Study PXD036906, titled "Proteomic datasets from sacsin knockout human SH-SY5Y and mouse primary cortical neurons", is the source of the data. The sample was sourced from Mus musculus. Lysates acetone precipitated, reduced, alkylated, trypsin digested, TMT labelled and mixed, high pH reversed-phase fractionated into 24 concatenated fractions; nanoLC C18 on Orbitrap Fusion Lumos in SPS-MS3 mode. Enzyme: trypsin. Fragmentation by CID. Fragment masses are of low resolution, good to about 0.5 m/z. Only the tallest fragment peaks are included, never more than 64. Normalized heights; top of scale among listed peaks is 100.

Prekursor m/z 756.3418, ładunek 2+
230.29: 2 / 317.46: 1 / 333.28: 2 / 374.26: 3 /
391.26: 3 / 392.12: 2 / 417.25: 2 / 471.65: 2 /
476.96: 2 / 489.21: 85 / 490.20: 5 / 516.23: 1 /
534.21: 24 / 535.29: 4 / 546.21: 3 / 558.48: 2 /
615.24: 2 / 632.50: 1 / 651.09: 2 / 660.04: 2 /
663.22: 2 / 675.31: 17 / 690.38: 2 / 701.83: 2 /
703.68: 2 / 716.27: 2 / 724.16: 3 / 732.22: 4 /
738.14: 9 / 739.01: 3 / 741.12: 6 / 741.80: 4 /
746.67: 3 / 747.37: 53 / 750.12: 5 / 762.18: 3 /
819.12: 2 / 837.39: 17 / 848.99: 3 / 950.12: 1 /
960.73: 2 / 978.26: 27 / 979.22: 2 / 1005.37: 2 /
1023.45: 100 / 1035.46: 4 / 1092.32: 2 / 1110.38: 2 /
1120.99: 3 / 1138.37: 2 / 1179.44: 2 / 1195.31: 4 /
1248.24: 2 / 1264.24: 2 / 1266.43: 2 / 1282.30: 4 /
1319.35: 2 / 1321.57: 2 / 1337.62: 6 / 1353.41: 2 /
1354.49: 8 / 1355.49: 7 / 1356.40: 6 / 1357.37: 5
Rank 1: (tmt)-SGDGESSEGGSSAR (confidence 99%)
Elemental formula: C54[13C]4H95N18[15N]O28 | Theoretical neutral mass: 1510.6698 Da | Matched intensity: 75% | Cleavages seen: 10 of 13 | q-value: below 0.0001 | Taxon: Mus musculus | Observed mass: 1510.669 Da | Stretches of unproven order: S7-E8, G10-S11, S12-A13
Peak assignments:
333.28,y3
534.21,y6
837.39,y9
1023.45,y11
1138.37,y12
1195.31,y13
374.26,b2
489.21,b3
546.21,b4
675.31,b5
762.18,b6
978.26,b8
1035.46,b9
1179.44,b11
1337.62,b13
732.22,y8-H2O
1005.37,y11-H2O
747.37,prec-H2O^2+
490.20,b3 M+1
535.29,y6 M+1
979.22,b8 M+1